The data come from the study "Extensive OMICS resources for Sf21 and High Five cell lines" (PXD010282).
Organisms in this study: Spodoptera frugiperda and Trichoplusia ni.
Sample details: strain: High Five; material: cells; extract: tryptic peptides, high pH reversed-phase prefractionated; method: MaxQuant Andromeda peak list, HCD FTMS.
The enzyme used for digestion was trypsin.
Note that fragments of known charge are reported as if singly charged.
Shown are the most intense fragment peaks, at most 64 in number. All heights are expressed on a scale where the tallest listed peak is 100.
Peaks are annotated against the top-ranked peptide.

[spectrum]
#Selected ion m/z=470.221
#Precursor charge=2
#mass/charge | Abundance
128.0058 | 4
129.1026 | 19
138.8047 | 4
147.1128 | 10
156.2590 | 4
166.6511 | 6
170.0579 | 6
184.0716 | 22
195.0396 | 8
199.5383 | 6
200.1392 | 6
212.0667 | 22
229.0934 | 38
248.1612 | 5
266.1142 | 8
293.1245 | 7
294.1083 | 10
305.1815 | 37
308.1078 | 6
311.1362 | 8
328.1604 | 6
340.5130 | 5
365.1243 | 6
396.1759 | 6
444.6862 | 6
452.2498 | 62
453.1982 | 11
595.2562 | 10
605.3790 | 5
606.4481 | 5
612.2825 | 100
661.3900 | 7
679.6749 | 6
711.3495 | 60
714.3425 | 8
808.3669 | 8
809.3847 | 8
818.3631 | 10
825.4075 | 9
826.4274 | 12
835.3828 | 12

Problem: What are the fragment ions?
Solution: {"y1": 147.1128, "y2": 248.1612, "y3": 305.1815, "y4": 452.2498, "y5": 612.2825, "y6": 711.3495, "b2": 229.0934, "b3": 328.1604, "y1-H2O": 129.1026, "y5-NH3": 595.2562, "y7-NH3": 808.3669, "b2-NH3": 212.0667, "b3-NH3": 311.1362, "int C[Carbamidomethyl]F": 308.1078}

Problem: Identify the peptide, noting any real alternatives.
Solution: {"NNVC[Carbamidomethyl]FGTK": "99%"}

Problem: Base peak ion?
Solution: That peak, m/z 612.2825, is y5: the last 5 residues (CFGTK), charge 1+.

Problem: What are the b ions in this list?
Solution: b2 and b3.

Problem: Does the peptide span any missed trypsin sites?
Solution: No, none.

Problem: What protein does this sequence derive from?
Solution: 28S ribosomal protein S30, mitochondrial (LOC113503435, A0A7E5WKH0, Trichoplusia ni), residues 394 to 401.